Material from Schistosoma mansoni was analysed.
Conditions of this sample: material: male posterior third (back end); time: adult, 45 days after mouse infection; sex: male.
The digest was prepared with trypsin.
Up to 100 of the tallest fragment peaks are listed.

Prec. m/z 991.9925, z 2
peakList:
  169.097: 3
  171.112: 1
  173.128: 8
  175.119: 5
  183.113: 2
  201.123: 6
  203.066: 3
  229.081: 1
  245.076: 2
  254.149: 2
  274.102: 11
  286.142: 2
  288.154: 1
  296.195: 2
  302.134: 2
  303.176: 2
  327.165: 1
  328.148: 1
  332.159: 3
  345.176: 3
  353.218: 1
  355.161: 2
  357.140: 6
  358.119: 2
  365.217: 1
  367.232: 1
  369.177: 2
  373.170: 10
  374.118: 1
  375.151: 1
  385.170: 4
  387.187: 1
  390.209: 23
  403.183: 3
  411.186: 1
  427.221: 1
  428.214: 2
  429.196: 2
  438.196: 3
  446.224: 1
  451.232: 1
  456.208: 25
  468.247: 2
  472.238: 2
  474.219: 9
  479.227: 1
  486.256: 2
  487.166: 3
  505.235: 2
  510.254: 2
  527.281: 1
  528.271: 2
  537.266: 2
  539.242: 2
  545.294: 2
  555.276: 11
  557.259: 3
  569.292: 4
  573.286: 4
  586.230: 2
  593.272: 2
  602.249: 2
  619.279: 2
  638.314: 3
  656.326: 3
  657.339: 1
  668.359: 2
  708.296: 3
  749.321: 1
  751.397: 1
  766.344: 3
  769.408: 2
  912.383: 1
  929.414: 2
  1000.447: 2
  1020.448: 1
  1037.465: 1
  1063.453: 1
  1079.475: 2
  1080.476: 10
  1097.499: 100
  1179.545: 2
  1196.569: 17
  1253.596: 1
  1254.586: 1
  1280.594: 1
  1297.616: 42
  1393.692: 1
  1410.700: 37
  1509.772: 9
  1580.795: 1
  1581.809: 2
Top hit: TVSDAVITVPAYFNDSQR (prob. 0.99)
Monoisotopic mass: 1981.9745 Da | Error: -2.1 ppm | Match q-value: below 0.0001 | Observed mass: 1981.970 Da
Annotated peaks: [(169.097, "int PA"), (171.112, "int AV"), (173.128, "a2+"), (175.119, "y1+"), (183.113, "b2-H2O+"), (201.123, "b2+"), (203.066, "int SD"), (274.102, "int SDA"), (286.142, "int DAV"), (288.154, "b3+"), (302.134, "int VSD"), (303.176, "y2+"), (332.159, "int PAY"), (373.170, "int VSDA"), (385.170, "b4-H2O+"), (390.209, "y3+"), (403.183, "b4+"), (446.224, "a5+"), (456.208, "b5-H2O+"), (474.219, "b5+"), (479.227, "int PAYF"), (505.235, "y4+"), (545.294, "a6+"), (555.276, "b6-H2O+"), (573.286, "b6+"), (593.272, "int PAYFN"), (602.249, "y5-NH3+"), (619.279, "y5+"), (668.359, "b7-H2O+"), (708.296, "int PAYFND"), (749.321, "y6-NH3+"), (766.344, "y6+"), (769.408, "b8-H2O+"), (912.383, "y7-NH3+"), (929.414, "y7+"), (1000.447, "y8+"), (1080.476, "y9-NH3+"), (1097.499, "y9+"), (1179.545, "y10-NH3+"), (1196.569, "y10+"), (1280.594, "y11-NH3+"), (1297.616, "y11+"), (1410.700, "y12+"), (1509.772, "y13+"), (1580.795, "y14+"), (1581.809, "y14+ isotope")]